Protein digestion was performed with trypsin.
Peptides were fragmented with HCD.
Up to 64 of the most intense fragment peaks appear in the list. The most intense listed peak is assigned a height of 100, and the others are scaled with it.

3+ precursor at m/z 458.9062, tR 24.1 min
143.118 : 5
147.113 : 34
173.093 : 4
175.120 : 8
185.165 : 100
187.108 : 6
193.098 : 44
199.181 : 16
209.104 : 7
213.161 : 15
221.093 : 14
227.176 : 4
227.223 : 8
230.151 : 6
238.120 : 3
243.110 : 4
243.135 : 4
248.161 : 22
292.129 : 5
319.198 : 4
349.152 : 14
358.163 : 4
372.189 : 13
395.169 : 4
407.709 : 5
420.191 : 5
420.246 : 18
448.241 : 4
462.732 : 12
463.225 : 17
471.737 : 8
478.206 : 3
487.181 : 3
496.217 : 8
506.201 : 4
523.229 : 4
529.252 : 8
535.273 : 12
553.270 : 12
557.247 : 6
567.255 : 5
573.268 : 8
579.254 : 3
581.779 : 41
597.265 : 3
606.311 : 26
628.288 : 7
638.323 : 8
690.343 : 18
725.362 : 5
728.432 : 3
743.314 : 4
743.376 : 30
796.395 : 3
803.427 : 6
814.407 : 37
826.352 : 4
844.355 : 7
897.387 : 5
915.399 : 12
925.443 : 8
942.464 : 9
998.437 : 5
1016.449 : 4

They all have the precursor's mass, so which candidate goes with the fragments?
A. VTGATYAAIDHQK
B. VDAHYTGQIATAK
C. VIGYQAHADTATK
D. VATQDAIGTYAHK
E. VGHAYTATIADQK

Choice C (VIGYQAHADTATK).

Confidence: 0.99
Marked peaks: y1 (147.11); y2 (248.16); y3 (319.20); y4 (420.25); y5 (535.27); y6 (606.31); y7 (743.38); y7++ (372.19); y8 (814.41); y8++ (407.71); y9 (942.46); y9++ (471.74); y10++ (553.27); y11++ (581.78); y12++ (638.32); b2 (213.16); y2-H2O (230.15); y7-H2O (725.36); y8-H2O (796.40); y9-NH3 (925.44); y9-H2O++ (462.73); y9-NH3++ (463.23); y11-NH3++ (573.27); a2 (185.17); internal-TA (173.09); internal-GY-CO (193.10); internal-AH (209.10); internal-GY (221.09); internal-YQ (292.13); internal-GYQ (349.15); internal-AHAD (395.17); internal-GYQA (420.19)